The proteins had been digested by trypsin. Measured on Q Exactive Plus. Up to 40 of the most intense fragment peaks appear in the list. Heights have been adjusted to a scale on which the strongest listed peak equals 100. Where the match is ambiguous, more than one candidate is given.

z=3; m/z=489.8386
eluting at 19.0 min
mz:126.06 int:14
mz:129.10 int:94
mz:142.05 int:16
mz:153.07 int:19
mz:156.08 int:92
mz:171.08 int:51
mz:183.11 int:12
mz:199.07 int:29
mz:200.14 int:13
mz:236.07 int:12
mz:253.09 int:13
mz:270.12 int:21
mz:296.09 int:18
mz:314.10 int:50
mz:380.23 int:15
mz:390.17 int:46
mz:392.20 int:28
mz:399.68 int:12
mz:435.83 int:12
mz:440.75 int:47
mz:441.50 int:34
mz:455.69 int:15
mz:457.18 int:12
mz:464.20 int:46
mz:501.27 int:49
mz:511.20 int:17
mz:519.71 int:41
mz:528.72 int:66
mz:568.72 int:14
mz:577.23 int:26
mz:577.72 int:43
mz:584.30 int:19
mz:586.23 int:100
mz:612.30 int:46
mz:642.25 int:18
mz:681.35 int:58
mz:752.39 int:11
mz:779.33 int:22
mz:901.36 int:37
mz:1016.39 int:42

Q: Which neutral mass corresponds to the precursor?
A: The neutral mass is 1466.494 Da, from (m/z − 1.00728) × 3.

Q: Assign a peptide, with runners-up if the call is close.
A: S[Phospho]EDEERENENH (99%)

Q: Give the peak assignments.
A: y1+ (156.08), b2-H3PO4+ (199.07), y2-NH3+ (253.09), y2+ (270.12), b3-H3PO4+ (314.10), y6++ (399.68), y7-NH3++ (455.69), precursor-H3PO4+++ (457.18), y7++ (464.20), y8-H2O++ (519.71), y8++ (528.72), y9-H2O++ (577.23), y9-NH3++ (577.72), y9++ (586.23), y5+ (642.25)

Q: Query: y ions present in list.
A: y1, y2, y5, y6, y7, y8 and y9.